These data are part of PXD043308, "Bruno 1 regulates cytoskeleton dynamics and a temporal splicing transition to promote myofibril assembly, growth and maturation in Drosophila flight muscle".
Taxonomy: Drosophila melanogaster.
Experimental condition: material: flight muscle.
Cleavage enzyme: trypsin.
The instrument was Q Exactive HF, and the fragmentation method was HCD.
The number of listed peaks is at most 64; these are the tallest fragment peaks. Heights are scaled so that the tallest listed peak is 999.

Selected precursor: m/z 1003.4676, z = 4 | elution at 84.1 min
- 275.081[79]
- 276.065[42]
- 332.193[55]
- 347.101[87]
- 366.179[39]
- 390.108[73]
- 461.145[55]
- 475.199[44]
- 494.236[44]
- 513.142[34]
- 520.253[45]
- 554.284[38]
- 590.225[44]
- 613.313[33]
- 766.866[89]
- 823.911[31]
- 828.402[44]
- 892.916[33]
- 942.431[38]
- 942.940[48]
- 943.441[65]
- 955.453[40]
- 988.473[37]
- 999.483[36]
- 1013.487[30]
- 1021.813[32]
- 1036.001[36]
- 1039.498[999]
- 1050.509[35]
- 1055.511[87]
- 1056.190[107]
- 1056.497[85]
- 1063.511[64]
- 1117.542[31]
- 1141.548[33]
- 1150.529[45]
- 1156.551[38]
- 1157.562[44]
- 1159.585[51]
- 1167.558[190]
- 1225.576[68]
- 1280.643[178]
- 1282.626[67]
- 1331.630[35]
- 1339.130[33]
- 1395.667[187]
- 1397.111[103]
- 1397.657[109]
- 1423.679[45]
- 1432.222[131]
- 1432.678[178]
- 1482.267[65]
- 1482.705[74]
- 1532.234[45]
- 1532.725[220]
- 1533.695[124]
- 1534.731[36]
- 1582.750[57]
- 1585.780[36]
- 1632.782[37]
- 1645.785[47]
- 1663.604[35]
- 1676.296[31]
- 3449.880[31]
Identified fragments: 613.31 [y4+], 828.40 [y6+ +TN], 942.43 [y7+ +N], 1039.50 [y8+ +P], 520.25 [y8++], 1167.56 [y9+ +Q], 1280.64 [y10+ +L], 1395.67 [y11+ +D], 1532.73 [y12+ +H], 766.87 [y12++], 1225.58 [y19++], 1339.13 [y21++ +NI], 1532.23 [y25++], 1021.81 [y25+++], 1582.75 [y26++ +T], 1055.51 [y26+++], 1117.54 [y27+++ +W], 475.20 [b4+], 590.23 [b5+ +D], 1150.53 [y9-NH3+], 1423.68 [y23-NH3++], 275.08 [int. NC(+57.02)], 276.07 [int. C(+57.02)D], 347.10 [int. C(+57.02)DA], 366.18 [int. IDH], 390.11 [int. NC(+57.02)D], 461.15 [int. NC(+57.02)DA], 494.24 [int. HDLQ]
Proposed sequence: LSNC(+57.02)DAWTTVADNIDHEFYLLHDLQPNTNYQFR
Posterior probability: 0.99
Mods: carbamidomethylation on C4 | Molecular formula: C178H256N48O57S | Mass error: +2.1 ppm | Matched intensity: 59% | Cleavages seen: 15 of 32 | From protein: Protein Obscurin (Obsc, A8DYP0) | Protein positions: 3788-3820 | Neutral mass: 4009.841 Da | Order not shown by the fragments: L1-C4, T9-D12, N13-I14, D15-L21, T28-N29, Y30-R33